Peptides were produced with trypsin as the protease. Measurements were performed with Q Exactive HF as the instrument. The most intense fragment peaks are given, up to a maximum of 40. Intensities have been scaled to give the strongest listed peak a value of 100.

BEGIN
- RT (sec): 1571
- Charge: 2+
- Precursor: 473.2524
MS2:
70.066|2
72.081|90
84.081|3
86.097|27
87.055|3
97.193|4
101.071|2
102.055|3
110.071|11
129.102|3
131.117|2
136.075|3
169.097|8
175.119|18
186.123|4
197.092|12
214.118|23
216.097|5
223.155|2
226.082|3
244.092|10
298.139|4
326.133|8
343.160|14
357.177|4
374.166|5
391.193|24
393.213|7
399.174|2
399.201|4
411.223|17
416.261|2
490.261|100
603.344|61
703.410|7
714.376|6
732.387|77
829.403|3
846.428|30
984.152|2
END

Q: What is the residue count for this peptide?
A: Its length is 8 residues.

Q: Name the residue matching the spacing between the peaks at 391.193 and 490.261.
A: The gap comes to 99.068. The residue that fits is valine (V), residue mass 99.068.

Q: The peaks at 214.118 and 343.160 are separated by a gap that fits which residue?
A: Subtraction gives 129.042, which matches the residue mass of glutamate (E) (129.043).

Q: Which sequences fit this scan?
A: VNEIVSER
How sure: 99%
Other contenders: none in contention

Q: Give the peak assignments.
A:
175.12: y1 +R
391.19: y3 +SE
490.26: y4 +V
603.34: y5 +I
732.39: y6 +E
846.43: y7 +N
214.12: b2 +VN
343.16: b3 +E
374.17: y3-NH3
714.38: y6-H2O
829.40: y7-NH3
197.09: b2-NH3
326.13: b3-NH3
186.12: a2
216.10: internal-NE-CO
226.08: internal-NE-H2O
244.09: internal-NE
357.18: internal-NEI
72.08: imm(V)
86.10: imm(L/I)
87.06: imm(N)
102.06: imm(E)